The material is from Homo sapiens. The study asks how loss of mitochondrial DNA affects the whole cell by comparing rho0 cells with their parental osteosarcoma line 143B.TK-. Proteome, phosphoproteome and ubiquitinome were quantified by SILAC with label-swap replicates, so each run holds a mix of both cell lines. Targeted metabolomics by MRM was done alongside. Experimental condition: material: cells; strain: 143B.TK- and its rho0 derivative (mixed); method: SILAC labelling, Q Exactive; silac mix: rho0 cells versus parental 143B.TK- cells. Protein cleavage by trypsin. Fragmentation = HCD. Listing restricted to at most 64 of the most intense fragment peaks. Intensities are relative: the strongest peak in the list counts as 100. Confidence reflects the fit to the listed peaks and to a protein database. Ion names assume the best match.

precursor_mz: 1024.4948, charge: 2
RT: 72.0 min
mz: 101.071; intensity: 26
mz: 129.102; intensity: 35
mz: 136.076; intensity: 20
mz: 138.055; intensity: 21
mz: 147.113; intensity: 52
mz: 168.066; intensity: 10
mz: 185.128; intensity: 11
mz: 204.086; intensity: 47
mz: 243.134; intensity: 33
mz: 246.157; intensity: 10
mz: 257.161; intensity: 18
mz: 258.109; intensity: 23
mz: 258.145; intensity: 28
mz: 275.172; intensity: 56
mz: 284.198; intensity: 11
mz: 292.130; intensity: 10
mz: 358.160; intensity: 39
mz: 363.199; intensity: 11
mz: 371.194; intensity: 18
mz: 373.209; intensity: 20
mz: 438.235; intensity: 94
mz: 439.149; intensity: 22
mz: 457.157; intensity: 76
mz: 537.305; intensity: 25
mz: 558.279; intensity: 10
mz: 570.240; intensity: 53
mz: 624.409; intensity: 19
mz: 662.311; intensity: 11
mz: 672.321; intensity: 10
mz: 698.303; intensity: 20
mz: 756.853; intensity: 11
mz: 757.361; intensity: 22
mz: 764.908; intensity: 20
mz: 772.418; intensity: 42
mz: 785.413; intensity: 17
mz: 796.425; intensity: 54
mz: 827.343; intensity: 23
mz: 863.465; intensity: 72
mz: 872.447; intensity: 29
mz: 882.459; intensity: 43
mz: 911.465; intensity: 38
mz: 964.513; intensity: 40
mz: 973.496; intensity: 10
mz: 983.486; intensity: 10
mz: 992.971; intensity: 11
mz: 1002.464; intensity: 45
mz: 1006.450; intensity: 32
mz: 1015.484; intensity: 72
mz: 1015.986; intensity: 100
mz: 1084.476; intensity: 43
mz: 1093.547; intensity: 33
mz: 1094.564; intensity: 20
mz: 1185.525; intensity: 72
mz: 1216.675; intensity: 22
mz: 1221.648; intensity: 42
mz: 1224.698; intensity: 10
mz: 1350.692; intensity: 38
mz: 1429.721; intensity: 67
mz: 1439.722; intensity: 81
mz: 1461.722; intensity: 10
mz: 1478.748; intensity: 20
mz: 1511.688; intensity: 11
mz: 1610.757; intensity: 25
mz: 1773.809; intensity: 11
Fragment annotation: imm Q 101.071, y1-H2O 129.102, imm Y 136.076, y1 147.113, int EL 243.134, y2-H2O 257.161, int QE 258.109, y2-NH3 258.145, y2 275.172, int YQ 292.130, int ELQ 371.194, y3 438.235, b4-H2O 439.149, b4 457.157, y4 537.305, b5 570.240, b6 698.303, y13++ 796.425, b7 827.343, y7 863.465, y15++ 911.465, y8 964.513, precursor-H2O++ 1015.484, precursor-NH3++ 1015.986, b9 1084.476, y9 1093.547, b10 1185.525, y10 1221.648, y11 1350.692, y12-NH3 1461.722, y12 1478.748, b13 1511.688, b14 1610.757, b15 1773.809
Sequences that fit:
1) [-17.0265]-QDTELQEKETPTQVYQK: near certain
Formula: C88H138N22O34; Theoretical neutral mass: 2046.9746 Da; Precursor mass error: +0.2 ppm; Matched intensity: 65%; Bond coverage: 12 of 16; Protein: Centrosomal protein of 170 kDa (CEP170, Q5SW79); Protein's organism: Homo sapiens; Order not fixed by the main ion series: Q1-D2, T3-E4, P11-Q13